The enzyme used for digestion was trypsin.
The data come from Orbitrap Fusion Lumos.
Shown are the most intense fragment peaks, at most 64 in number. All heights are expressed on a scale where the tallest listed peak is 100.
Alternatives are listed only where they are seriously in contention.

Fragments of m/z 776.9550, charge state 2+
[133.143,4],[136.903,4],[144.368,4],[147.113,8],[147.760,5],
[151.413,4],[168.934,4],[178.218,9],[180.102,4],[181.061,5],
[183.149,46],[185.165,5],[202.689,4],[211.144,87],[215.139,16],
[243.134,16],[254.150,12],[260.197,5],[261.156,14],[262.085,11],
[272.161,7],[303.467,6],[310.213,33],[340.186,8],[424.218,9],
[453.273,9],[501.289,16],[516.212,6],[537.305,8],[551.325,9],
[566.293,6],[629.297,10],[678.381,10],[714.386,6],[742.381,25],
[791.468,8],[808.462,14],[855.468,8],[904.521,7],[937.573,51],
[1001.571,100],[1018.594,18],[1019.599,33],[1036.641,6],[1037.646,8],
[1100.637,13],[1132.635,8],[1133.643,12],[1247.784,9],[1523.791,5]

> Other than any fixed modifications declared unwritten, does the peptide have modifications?
Yes (oxidation on M9).

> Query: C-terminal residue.
Lysine, written K.

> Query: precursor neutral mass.
Using (m/z − 1.00728) × 2, the mass is 1551.895 Da.

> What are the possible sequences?
IEPIVPAEM[Oxidation]ALLIK
Posterior probability: 0.99

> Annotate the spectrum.
147.113,y1+
215.139,a2+
243.134,b2+
260.197,y2+
310.213,internal PIV
340.186,b3+
453.273,b4+
501.289,y9++
516.212,internal PAEM[Oxidation]A
629.297,internal PAEM[Oxidation]AL
904.521,y8+
937.573,y9-CH4SO+
1001.571,y9+
1036.641,y10-CH4SO+
1100.637,y10+
Looks chimeric with: ASIM[Oxidation]NPLGTILYGGK, 2+, precursor 775.92. Ions: y3+ 261.156, b3+ 272.161, y4+ 424.218, y5+ 537.305, y10+ 1018.594, y11+ 1132.635